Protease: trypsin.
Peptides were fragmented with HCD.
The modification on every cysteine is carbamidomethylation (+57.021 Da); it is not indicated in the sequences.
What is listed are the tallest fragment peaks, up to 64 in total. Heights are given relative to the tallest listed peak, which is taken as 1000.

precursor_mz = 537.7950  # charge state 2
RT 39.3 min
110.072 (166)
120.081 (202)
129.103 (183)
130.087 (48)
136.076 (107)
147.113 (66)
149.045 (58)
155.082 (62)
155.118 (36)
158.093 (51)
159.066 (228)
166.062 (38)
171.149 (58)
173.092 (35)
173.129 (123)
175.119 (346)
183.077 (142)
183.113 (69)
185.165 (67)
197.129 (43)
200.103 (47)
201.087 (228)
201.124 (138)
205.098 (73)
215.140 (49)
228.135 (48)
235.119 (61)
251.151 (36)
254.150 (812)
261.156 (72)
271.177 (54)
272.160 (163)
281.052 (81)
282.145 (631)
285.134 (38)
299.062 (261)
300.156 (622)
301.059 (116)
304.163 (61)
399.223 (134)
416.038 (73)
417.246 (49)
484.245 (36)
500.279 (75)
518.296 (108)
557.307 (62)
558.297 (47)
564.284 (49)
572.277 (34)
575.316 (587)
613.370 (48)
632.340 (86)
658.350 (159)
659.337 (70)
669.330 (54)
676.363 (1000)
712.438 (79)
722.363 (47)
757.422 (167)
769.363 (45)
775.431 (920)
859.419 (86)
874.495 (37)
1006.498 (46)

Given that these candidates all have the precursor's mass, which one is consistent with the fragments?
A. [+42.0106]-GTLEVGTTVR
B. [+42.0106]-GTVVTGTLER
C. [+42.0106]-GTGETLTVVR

The answer is B. b and y ions matched to peaks: 3 for A, 11 for B and 3 for C.

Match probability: 0.99
Identified fragments: y1-NH3 (158.093); a2 (173.092); internal TV-CO (173.129); y1 (175.119); b2-H2O (183.077); internal TV-H2O (183.113); internal TL-H2O (197.129); b2 (201.087); internal TV (201.124); internal TL (215.140); a3 (272.160); b3-H2O (282.145); b3 (300.156); y2 (304.163); b4 (399.223); y3 (417.246); y4 (518.296); y5-H2O (557.307); y5 (575.316); y6-NH3 (659.337); y6 (676.363); y7-H2O (757.422); y7 (775.431); y8 (874.495)